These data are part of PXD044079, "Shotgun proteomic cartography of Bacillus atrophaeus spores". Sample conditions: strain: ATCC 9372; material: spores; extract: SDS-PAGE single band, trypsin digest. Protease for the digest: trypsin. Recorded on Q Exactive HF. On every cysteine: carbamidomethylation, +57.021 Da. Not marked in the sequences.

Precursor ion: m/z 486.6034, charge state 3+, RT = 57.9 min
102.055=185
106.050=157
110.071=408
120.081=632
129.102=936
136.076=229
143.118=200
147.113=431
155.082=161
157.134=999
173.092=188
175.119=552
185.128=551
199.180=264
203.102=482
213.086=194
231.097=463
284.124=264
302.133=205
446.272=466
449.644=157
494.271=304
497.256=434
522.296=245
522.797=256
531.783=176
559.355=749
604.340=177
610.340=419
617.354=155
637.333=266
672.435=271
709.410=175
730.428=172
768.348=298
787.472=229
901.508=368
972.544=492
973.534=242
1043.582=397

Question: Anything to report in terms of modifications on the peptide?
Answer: No, nothing to report.

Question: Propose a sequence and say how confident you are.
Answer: LATEAANDILNGKK
Posterior probability: 99%

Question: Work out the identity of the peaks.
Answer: 157.134 a2; 129.102 y1-H2O; 559.355 y5; 185.128 b2; 972.544 y9; 203.102 int TE-CO; 446.272 y4; 231.097 int TE; 147.113 y1; 1043.582 y10; 901.508 y8; 768.348 b8-H2O; 672.435 y6; 637.333 y12(2+); 284.124 int ATE-H2O; 522.797 y10(2+) 13C; 522.296 y10(2+); 787.472 y7; 302.133 int ATE; 213.086 int TE-H2O; 173.092 int AT; 102.055 imm(E); 155.082 int AT-H2O

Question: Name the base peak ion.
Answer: The annotation at m/z 157.134 is a2, which stands for the first 2 residues (LA), charge 1+, minus CO.

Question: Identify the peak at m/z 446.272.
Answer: What appears at m/z 446.272 is y4, namely the last 4 residues (NGKK), charge 1+.